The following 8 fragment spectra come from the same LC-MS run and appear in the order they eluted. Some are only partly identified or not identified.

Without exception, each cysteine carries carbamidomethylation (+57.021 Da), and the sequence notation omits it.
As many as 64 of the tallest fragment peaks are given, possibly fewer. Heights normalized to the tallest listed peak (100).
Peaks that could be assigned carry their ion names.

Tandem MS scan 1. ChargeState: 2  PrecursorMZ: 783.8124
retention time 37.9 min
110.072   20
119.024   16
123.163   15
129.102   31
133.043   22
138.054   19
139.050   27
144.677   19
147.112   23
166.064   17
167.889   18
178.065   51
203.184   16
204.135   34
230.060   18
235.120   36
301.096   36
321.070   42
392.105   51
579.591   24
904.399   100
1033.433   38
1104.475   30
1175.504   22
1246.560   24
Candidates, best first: unassigned

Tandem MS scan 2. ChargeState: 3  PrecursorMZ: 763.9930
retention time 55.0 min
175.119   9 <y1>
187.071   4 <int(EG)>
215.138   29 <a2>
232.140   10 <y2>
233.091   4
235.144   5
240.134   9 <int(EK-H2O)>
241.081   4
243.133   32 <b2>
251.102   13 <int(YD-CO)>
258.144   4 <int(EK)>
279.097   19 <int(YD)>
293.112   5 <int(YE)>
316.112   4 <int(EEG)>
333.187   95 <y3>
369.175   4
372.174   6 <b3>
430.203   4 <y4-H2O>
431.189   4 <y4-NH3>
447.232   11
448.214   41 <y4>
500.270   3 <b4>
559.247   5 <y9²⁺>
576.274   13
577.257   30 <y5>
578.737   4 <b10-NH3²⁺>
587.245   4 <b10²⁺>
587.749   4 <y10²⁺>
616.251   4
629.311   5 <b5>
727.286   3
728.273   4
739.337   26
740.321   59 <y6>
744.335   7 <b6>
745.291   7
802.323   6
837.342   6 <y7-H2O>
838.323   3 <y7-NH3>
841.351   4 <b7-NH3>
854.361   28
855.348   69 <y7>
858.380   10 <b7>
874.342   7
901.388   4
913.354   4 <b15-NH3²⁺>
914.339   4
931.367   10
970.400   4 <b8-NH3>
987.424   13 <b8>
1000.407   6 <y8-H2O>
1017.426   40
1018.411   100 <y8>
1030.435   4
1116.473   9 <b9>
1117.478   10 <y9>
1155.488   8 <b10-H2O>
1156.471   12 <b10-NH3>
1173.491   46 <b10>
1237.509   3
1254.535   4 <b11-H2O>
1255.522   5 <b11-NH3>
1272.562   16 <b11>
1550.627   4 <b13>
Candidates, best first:
1) LEEKEDNEEGVYDYEN(deam)TGR	99%

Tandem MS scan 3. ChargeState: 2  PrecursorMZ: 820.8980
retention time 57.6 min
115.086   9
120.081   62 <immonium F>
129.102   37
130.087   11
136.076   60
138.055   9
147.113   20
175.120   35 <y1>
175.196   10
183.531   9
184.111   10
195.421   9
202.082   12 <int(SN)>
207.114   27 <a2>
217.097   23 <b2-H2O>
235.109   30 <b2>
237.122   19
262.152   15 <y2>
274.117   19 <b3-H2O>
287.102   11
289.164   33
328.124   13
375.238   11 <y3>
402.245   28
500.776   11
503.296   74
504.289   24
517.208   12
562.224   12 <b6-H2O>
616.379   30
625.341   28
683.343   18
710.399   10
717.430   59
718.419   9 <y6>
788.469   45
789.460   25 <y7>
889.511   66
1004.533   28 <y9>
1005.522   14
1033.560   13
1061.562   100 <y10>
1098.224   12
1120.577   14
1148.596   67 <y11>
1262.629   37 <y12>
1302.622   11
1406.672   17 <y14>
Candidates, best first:
1) FSGSNSGNTATLT(fo)ISR	75%
2) FSGSNSGNTAT(fo)LTISR	10%
These differ only in where the modification sits.

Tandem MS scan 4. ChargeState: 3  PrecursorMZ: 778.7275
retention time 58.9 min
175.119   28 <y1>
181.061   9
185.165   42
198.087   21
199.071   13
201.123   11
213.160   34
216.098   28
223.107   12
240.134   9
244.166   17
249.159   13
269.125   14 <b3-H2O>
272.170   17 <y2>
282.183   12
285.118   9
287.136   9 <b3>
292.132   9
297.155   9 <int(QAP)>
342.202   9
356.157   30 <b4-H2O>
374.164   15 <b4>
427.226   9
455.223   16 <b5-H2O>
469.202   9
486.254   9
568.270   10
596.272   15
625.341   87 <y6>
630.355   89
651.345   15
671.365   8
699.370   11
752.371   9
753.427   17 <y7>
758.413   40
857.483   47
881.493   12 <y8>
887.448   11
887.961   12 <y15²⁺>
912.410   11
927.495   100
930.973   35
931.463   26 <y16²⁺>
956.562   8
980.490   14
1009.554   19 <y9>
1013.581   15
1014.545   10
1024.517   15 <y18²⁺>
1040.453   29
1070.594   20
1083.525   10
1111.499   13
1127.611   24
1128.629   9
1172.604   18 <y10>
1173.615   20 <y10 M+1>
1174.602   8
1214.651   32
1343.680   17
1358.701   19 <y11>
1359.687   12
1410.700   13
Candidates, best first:
1) ASQSVSS(-h2o)YLAWYQQKPGQAPR	75%
2) ASQSVS(-h2o)SYLAWYQQKPGQAPR	10%
3) anything else	15%
These differ only in where the modification sits.

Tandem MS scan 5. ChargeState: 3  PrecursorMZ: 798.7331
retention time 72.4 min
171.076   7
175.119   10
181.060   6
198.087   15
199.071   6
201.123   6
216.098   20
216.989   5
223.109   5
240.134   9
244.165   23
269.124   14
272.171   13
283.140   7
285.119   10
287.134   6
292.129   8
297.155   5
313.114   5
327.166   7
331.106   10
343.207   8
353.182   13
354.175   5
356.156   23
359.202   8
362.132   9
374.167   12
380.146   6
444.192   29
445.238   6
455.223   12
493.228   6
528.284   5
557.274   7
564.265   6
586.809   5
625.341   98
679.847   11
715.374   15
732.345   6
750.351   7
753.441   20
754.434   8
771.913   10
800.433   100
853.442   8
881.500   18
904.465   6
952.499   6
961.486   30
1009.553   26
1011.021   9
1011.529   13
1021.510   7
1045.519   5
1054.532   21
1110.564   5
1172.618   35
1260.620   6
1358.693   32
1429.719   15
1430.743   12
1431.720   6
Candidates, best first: none found

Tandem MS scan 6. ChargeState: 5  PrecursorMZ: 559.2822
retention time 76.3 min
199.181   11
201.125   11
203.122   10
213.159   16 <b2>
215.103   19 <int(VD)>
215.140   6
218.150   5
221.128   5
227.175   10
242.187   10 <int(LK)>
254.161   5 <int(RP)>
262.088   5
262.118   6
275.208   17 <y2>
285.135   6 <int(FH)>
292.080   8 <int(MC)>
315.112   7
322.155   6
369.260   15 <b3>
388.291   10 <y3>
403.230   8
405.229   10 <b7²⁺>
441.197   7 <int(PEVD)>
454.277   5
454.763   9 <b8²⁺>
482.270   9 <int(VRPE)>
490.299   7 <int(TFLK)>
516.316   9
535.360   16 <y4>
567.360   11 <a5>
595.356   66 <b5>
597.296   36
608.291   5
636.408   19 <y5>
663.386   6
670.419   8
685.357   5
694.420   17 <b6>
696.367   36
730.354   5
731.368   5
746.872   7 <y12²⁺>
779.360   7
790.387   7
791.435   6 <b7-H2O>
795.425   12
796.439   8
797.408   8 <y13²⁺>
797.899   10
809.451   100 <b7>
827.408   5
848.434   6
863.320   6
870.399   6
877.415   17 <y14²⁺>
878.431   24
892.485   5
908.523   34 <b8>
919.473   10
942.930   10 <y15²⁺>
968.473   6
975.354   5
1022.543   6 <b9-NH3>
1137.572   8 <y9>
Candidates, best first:
1) LVRPEVDVMCTAFHD(me)NEETFLKK	65%
2) LVRPEVDVMCTAFHDNEE(me)TFLKK	5%
3) LVRPEVDVMCTAFHDNE(me)ETFLKK	5%
4) anything else	25%
These differ only in where the modification sits.

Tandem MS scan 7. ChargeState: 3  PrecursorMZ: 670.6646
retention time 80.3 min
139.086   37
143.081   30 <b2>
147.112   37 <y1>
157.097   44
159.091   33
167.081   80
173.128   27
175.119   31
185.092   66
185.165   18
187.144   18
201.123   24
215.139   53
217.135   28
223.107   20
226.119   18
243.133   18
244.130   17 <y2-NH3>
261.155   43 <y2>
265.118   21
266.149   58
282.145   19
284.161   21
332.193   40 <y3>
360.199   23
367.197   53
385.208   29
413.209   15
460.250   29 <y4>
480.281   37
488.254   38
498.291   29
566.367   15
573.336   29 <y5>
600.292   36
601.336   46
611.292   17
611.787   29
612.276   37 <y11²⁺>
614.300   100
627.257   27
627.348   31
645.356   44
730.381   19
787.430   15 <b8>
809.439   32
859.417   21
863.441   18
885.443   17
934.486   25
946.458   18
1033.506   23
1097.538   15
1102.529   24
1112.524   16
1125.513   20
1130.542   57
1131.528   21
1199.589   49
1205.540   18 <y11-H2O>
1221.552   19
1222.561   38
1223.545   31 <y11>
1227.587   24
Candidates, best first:
1) AAPSVTLFPPSSEELQANK + an aluminium ion in place of three protons (+23.958 Da) (site open)	40%
2) anything else	60%

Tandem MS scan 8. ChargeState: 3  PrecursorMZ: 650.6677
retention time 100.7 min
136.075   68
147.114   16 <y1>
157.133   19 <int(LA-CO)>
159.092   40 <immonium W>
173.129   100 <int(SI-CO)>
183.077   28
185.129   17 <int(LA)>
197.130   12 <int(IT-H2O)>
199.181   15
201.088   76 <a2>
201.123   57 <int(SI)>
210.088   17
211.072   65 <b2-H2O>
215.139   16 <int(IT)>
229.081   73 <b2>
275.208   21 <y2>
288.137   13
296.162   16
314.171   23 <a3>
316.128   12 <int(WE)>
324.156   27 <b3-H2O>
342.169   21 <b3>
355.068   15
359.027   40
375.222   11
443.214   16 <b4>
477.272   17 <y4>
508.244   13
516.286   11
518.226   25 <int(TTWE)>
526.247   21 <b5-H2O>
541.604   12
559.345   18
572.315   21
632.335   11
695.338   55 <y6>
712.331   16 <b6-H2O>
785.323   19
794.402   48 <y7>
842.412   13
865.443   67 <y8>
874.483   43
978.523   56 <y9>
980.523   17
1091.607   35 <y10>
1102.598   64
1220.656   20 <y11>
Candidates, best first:
1) (+26)-DSITTWEILAVSMSDKK	90%

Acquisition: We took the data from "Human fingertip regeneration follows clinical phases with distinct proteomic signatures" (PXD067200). The biological source of the sample is Homo sapiens. Wound fluid proteins separated by gel; gel regions excised, reduced, alkylated, in-gel trypsin digested; retention time peptide standards spiked; nano-LC with trap column, 90 min gradient; Q Exactive HF data-dependent acquisition, label-free. Proteolytic enzyme: trypsin. The instrument used was Q Exactive HF.